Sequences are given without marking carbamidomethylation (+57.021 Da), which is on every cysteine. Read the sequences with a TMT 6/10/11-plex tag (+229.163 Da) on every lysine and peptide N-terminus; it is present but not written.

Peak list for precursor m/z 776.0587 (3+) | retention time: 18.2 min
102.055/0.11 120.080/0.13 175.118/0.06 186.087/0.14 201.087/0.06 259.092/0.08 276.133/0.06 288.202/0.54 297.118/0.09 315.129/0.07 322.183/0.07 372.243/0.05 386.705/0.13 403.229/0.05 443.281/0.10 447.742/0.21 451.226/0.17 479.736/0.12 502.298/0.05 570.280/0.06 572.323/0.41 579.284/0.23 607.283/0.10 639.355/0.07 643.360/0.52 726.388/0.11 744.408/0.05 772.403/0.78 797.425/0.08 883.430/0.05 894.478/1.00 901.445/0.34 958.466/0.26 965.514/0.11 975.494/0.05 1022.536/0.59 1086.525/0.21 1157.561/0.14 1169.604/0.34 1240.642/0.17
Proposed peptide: AAAEAEEGQAFGAPASHVDLR - 99%
Modified residues: only the fixed ones
Calculated monoisotopic mass: 2325.1552 Da
Intensity explained: 90%
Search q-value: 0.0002
Protein: Calcium channel YVC1-like C-terminal transmembrane domain-containing protein (CTHT_0036450, G0S7D3)
Protein positions: 666-686
Neutral mass: 2325.154 Da
Residues the ladder does not order: A1-A2
Identified fragments:
102.055: immonium E
120.080: immonium F
175.118: y_1
186.087: GQ internal
201.087: AE internal
259.092: EE internal
276.133: AFG internal
288.202: y_2
297.118: EGQ-18 internal
315.129: EGQ internal
372.243: b_2
403.229: y_3
443.281: b_3
447.742: y_8^2
502.298: y_4
572.323: b_4
607.283: PASHVD internal
639.355: y_5
643.360: b_5
726.388: y_6
744.408: a_6
772.403: b_6
797.425: y_7
883.430: b_7-18
894.478: y_8
901.445: b_7
958.466: b_8
965.514: y_9
1022.536: y_10
1086.525: b_9
1157.561: b_10
1169.604: y_11
1240.642: y_12

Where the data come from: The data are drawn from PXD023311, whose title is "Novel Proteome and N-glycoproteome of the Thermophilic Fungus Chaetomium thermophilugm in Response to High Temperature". Species: Thermochaetoides thermophila. Digestion protease: trypsin. Note that the data were acquired on Q Exactive Plus with HCD fragmentation.